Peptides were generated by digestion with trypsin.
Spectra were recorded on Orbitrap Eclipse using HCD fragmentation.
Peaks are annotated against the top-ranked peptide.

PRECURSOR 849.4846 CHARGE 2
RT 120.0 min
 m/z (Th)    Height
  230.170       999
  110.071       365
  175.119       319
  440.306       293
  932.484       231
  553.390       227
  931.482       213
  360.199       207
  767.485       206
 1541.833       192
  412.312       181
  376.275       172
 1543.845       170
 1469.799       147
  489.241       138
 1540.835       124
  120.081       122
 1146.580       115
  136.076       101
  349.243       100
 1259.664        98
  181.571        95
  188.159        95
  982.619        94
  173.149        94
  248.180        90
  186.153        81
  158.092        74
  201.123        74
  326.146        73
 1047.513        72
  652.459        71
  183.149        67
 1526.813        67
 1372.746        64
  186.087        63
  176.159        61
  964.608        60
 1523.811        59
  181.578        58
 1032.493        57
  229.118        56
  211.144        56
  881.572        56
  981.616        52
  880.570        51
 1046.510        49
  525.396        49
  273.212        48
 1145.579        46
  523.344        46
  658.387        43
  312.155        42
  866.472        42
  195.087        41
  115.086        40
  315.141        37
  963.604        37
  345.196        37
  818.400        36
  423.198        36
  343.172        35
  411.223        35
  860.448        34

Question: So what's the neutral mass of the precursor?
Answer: 1696.955 Da, the result of (m/z minus 1.00728) times 2.

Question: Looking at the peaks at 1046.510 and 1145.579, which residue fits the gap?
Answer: Observed 99.069, residue mass 99.068, matched to valine (V).

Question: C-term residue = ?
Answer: Residue: arginine (R).

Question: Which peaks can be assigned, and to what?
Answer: 175.119 is y1, 360.199 is y3, 489.241 is y4, 818.400 is y7, 931.482 is y8, 1046.510 is y9, 1145.579 is y10, 440.306 is b2, 553.390 is b3, 652.459 is b4, 767.485 is b5, 880.570 is b6, 981.616 is b7, 158.092 is y1-NH3, 343.172 is y3-NH3, 963.604 is b7-H2O, 412.312 is a2, 525.396 is a3, 230.170 is whole tag, 881.572 is b6 iso1, 932.484 is y8 iso1

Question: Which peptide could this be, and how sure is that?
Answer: [TMT6plex]-PLLVDLTVEEGQR
Conf.: very strong, 99%
Other possibilities: n/a

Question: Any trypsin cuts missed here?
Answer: No missed cleavages.

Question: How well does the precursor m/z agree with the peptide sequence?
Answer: Computed m/z 849.4854, giving -0.9 ppm error.

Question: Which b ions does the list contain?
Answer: b2, b3, b4, b5, b6 and b7.